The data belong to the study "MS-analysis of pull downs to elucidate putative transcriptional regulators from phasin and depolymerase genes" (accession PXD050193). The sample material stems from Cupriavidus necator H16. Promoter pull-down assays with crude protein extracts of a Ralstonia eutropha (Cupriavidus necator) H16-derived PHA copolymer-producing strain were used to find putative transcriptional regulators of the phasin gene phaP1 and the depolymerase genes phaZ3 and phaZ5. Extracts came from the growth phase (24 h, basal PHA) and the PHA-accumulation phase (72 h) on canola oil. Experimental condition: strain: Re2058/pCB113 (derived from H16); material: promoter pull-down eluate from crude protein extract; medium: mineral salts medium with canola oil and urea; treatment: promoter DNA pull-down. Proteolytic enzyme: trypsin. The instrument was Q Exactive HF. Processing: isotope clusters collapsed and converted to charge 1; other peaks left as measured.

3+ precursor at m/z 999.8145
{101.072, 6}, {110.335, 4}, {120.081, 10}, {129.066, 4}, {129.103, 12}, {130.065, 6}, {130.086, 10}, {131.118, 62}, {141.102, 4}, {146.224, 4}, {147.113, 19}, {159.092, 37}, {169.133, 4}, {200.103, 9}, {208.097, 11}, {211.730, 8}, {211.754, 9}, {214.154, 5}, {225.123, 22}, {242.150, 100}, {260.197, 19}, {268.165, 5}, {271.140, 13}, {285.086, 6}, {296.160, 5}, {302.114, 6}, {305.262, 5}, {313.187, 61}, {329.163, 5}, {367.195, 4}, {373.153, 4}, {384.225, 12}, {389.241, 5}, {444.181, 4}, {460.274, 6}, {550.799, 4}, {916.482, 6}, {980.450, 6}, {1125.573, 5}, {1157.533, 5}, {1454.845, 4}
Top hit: LQAAWDAGNLDDIREFTTPEM[Oxidation]FAEIK 0.90
Mods: oxidation on M21 | Monoisotopic mass: 2996.4226 Da | Mass error: -0.3 ppm | Neutral mass: 2996.422 Da | Residues the ladder does not order: L1-Q2, W5-F22
Ions assigned:
{101.072, 6} "imm. Q", {110.335, 4} "unassigned", {120.081, 10} "imm. F", {129.066, 4} "internal AG", {129.103, 12} "y1-H2O", {130.065, 6} "unassigned", {130.086, 10} "y1-NH3", {131.118, 62} "unassigned", {141.102, 4} "unassigned", {146.224, 4} "unassigned", {147.113, 19} "y1", {159.092, 37} "imm. W", {169.133, 4} "unassigned", {200.103, 9} "internal QA", {208.097, 11} "unassigned", {211.730, 8} "unassigned", {211.754, 9} "unassigned", {214.154, 5} "a2", {225.123, 22} "b2-NH3", {242.150, 100} "b2", {260.197, 19} "y2", {268.165, 5} "unassigned", {271.140, 13} "internal QAA", {285.086, 6} "unassigned", {296.160, 5} "b3-NH3", {302.114, 6} "internal WD", {305.262, 5} "unassigned", {313.187, 61} "b3", {329.163, 5} "internal AAW", {367.195, 4} "b4-NH3", {373.153, 4} "internal AWD", {384.225, 12} "b4", {389.241, 5} "y3", {444.181, 4} "unassigned", {460.274, 6} "y4", {550.799, 4} "unassigned", {916.482, 6} "y8-CH4SO", {980.450, 6} "unassigned", {1125.573, 5} "unassigned", {1157.533, 5} "unassigned", {1454.845, 4} "unassigned"